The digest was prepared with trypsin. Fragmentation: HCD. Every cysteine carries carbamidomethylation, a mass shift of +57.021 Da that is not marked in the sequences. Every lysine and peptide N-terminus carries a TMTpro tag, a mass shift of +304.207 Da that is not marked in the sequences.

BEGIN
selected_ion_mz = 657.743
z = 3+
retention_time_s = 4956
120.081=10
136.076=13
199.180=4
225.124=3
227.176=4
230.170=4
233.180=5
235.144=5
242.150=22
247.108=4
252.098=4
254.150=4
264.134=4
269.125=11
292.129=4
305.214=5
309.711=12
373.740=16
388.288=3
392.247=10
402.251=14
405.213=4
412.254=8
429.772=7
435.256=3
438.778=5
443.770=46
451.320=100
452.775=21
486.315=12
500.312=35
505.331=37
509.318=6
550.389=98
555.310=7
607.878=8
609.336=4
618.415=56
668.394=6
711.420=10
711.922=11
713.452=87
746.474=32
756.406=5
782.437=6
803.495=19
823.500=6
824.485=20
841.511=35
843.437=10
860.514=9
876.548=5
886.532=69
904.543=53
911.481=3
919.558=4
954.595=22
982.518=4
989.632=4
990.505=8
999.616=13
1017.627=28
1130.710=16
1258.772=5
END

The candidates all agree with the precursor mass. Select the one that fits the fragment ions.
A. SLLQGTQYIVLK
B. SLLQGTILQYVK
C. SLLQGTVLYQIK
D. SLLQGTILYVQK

B, namely SLLQGTILQYVK. The number of matched b and y ions is 7 for A, 14 for B, 7 for C and 11 for D.

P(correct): 0.99
Assignments:
451.320  y1+
550.389  y2+
713.452  y3+
886.532  b6-H2O+
618.415  b3+
904.543  b6+
505.331  b2+
841.511  y4+
746.474  b4+
1017.627  b7+
242.150  int. LQ
954.595  y5+
824.485  y4-NH3+
803.495  b5+
1130.710  b8+
136.076  immonium Y
999.616  b7-H2O+
392.247  b1+
412.254  int. LLQG
823.500  y4-H2O+
876.548  a6+
305.214  cleaved tag
1258.772  b9+
199.180  int. LL-CO
264.134  int. QY-CO
227.176  int. LL
292.129  int. QY
405.213  int. LQY
989.632  a7+